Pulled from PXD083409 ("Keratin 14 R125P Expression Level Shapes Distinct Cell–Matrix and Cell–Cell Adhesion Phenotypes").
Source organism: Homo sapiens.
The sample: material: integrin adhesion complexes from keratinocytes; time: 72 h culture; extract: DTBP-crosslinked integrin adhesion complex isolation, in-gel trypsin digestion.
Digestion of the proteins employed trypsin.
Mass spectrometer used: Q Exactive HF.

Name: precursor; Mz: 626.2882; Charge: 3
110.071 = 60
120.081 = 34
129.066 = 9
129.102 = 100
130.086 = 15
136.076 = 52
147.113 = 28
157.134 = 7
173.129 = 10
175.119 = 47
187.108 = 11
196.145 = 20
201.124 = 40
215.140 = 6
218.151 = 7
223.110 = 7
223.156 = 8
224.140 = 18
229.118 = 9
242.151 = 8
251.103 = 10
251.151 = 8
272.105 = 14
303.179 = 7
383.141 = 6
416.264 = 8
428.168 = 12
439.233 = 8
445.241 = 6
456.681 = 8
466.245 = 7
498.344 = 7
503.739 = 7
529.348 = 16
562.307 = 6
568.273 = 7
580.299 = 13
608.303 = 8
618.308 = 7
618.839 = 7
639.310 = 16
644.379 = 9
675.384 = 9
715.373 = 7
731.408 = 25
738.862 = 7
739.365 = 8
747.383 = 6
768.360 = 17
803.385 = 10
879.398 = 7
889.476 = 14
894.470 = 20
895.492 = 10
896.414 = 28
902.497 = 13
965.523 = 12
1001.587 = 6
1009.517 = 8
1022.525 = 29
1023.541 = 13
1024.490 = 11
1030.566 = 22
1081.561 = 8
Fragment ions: 175.119 y_1, 303.179 y_2, 416.264 y_3, 529.348 y_4, 644.379 y_5, 731.408 y_6, 894.470 y_7, 965.523 y_8, 1022.525 y_9, 580.299 y_10²⁺, 738.862 y_13²⁺, 803.385 y_14²⁺, 272.105 b_2, 428.168 b_7²⁺, 456.681 b_8²⁺, 439.233 y_7-NH3²⁺, 383.141 b_3-H2O, 110.071 H immonium, 136.076 Y immonium, 739.365 y_13²⁺ 13C
Potential peptides:
1. C[Pyro-carbamidomethyl]KETSEHGAYSDLLQR [likely]